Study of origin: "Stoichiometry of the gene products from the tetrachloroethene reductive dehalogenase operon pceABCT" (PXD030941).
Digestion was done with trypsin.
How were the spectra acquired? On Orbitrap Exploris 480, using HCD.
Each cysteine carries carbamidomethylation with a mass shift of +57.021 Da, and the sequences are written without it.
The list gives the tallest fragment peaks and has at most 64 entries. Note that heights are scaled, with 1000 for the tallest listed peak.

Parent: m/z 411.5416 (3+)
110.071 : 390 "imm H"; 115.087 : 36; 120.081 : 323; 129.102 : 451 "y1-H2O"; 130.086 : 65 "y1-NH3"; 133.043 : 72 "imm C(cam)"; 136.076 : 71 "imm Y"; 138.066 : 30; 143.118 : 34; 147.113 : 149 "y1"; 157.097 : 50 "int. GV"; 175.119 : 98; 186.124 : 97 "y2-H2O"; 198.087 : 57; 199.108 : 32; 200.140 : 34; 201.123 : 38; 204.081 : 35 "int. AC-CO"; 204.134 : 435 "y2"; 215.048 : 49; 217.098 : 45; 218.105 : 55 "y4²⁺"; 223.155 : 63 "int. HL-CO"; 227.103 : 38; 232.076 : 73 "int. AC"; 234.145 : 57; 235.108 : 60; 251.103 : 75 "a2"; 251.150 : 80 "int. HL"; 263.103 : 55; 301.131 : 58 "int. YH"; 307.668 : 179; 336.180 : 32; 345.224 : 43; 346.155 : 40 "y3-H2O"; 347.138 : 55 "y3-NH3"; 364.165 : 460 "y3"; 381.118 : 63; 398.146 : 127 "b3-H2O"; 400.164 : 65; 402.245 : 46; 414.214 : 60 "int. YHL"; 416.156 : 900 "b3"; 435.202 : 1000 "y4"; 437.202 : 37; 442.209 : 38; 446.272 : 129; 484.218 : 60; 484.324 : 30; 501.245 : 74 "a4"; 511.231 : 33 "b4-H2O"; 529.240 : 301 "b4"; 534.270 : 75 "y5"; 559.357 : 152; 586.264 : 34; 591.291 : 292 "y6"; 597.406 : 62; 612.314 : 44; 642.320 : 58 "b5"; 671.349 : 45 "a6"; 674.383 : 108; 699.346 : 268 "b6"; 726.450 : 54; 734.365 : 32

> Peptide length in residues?
A total of 11 residues.

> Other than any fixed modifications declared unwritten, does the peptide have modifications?
No, there is none to report.

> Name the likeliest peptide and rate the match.
1) DYHLLGVACGK | 99%

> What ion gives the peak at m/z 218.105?
Assignment for m/z 218.105: y4²⁺, i.e. the last 4 residues (ACGK), charge 2+.

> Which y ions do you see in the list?
y1, y2, y3, y4, y5 and y6.

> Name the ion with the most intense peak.
Ion: y4. m/z: 435.202. Corresponds to the last 4 residues (ACGK), charge 1+.